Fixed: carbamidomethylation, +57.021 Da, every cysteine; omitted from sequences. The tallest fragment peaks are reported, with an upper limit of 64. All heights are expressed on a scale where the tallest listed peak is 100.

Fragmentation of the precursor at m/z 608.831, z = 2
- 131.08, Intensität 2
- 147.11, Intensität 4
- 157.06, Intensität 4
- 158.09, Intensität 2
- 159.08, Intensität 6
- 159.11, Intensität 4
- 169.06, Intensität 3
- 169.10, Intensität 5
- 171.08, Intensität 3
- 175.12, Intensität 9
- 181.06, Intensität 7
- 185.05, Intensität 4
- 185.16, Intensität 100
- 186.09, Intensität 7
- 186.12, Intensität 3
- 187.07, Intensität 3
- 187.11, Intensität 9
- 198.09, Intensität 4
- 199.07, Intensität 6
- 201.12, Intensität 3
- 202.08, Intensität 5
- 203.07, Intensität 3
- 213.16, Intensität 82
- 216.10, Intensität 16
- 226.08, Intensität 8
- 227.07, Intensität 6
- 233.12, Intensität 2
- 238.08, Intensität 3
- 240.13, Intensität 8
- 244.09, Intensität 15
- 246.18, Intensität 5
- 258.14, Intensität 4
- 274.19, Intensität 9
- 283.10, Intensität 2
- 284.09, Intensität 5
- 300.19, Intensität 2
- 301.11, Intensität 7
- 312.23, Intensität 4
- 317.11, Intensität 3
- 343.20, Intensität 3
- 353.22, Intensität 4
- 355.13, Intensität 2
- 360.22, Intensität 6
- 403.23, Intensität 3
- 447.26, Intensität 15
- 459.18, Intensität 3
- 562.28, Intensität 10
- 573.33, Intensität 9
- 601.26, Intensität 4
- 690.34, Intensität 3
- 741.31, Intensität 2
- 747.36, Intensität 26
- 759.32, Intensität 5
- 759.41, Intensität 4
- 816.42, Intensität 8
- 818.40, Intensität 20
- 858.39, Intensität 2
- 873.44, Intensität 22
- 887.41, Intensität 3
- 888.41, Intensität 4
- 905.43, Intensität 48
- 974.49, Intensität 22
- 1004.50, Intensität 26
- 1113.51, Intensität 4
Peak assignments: 147.11 y1+ +K | 246.18 y2+ +V | 360.22 y3+ +N | 447.26 y4+ +S | 562.28 y5+ +D | 690.34 y6+ +Q | 747.36 y7+ +G | 818.40 y8+ +A | 905.43 y9+ +S | 1004.50 y10+ +V | 213.16 b2+ +VL | 312.23 b3+ +V | 343.20 y3-NH3+ | 887.41 y9-H2O+ | 888.41 y9-NH3+ | 185.16 a2+ | 131.08 internal SA-CO | 158.09 internal GQ-CO | 159.08 internal SA | 159.11 internal VS-CO | 169.10 internal VS-H2O | 185.05 internal DS-H2O | 186.09 internal GQ | 187.11 internal VS | 198.09 internal SAG-H2O | 202.08 internal SN | 203.07 internal DS | 216.10 internal SAG | 240.13 internal VSA-H2O | 244.09 internal QD | 258.14 internal VSA | 300.19 internal LVS | 301.11 internal GQD | 317.11 internal DSN
Matches:
1. VLVSAGQDSNVK - 99%
Formula: C51H89N15O19
Backbone bonds with an ion: 10 of 11
Neutral mass: 1215.647 Da
Order not shown by the fragments: V1-L2

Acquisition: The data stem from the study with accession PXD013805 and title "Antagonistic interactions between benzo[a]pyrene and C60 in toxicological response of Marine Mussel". Taxonomy: Mytilus galloprovincialis. Recorded for this sample: material: digestive gland. The enzyme used for digestion was trypsin. The experiment used LTQ Orbitrap Velos as its mass spectrometer.